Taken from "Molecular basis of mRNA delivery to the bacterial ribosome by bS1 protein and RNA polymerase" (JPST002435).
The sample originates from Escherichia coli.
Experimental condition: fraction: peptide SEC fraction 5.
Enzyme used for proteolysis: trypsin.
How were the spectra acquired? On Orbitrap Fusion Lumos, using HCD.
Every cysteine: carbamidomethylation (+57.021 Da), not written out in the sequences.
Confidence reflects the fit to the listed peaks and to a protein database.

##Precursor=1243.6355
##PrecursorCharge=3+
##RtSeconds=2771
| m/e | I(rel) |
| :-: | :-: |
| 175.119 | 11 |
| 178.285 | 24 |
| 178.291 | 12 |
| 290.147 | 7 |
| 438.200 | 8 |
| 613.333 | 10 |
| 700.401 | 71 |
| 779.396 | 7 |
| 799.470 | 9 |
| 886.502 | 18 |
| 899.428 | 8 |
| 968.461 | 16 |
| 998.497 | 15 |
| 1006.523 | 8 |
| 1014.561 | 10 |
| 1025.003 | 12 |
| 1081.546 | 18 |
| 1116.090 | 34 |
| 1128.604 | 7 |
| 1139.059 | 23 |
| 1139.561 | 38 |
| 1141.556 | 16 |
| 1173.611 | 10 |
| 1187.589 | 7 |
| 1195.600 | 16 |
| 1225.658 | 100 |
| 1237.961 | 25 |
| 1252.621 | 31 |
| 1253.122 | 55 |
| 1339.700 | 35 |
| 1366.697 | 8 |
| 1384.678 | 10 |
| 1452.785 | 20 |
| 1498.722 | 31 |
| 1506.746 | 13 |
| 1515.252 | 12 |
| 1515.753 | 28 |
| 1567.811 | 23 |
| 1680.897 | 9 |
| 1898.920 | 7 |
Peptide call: GVSFEIEHVE(+14.02)KDNPPQDLIDLNPNQSVPTLVDR (prob. 85%)
Modifications: methylation on E10; Formula: C163H258N44O56; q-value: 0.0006; Measured neutral mass: 3727.885 Da; Order not fixed by the main ion series: G1-H8, K11-D12, P14-D17, P28-V31
Fragment annotation:
1225.658	y11
700.401	y6
1253.122	b22++ 13C
1139.561	b20++ 13C
1339.700	y12
1116.090	y20++
1498.722	b13
1252.621	b22++
1515.753	b27++ 13C
1237.961	prec-NH3+++
1567.811	y14
1139.059	b20++
1452.785	y13
886.502	y8
1081.546	b19++
1195.600	b21++
968.461	b17++
1141.556	b10
998.497	b9
1506.746	b27-NH3++
1515.252	b27++
1025.003	b18++
175.119	y1
1384.678	b12
1014.561	y9
613.333	y11++
1680.897	y15
799.470	y7
438.200	int. PPQD
899.428	b8
1128.604	y10
290.147	y2